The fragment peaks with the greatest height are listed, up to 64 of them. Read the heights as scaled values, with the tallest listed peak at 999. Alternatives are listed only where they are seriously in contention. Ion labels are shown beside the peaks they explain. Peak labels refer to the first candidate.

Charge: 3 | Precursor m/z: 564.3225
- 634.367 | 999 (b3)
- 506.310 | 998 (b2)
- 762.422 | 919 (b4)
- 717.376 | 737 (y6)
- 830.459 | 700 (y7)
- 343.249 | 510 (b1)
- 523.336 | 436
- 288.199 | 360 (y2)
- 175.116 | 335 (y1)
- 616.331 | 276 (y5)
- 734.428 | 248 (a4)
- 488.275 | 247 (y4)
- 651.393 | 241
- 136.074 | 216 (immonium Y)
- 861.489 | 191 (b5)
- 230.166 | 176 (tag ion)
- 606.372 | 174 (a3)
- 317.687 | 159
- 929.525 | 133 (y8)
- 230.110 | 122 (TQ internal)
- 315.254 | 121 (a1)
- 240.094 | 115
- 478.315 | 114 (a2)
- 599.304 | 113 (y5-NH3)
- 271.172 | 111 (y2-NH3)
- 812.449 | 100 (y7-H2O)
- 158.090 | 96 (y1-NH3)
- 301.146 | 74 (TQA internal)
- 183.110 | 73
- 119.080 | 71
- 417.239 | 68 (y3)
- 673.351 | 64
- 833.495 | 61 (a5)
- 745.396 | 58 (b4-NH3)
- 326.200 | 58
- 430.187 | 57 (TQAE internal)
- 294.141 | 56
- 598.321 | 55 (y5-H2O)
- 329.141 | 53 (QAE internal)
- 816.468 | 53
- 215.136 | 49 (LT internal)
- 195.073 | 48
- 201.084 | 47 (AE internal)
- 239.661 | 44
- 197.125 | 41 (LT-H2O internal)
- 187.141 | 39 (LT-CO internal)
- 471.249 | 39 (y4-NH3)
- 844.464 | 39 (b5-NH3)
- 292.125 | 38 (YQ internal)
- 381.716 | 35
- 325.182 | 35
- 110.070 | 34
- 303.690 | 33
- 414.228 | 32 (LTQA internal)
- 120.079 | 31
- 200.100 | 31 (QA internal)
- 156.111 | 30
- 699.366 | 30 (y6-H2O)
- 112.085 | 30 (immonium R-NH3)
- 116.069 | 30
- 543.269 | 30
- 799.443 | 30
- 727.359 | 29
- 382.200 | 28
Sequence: [+229.1629]-LYQQVLTQAELR, probability 99%
Error: -9.4 ppm | Intensity explained: 83% | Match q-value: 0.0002 | Species: Mus musculus | Measured neutral mass: 1689.946 Da

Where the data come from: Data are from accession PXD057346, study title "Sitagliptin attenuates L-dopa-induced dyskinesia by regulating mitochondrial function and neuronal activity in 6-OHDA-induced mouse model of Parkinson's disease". Species: Mus musculus. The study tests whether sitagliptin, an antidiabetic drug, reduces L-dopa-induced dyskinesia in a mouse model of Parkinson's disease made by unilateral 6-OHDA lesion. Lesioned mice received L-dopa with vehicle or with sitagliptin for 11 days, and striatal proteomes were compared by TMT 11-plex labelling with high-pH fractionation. The sample: run type: fraction series; material: striatum; mixed conditions: vehicle + L-dopa and sitagliptin + L-dopa; fraction: fraction 07. The proteins were cleaved with trypsin. Instrument: Orbitrap Exploris 240; fragmentation: HCD.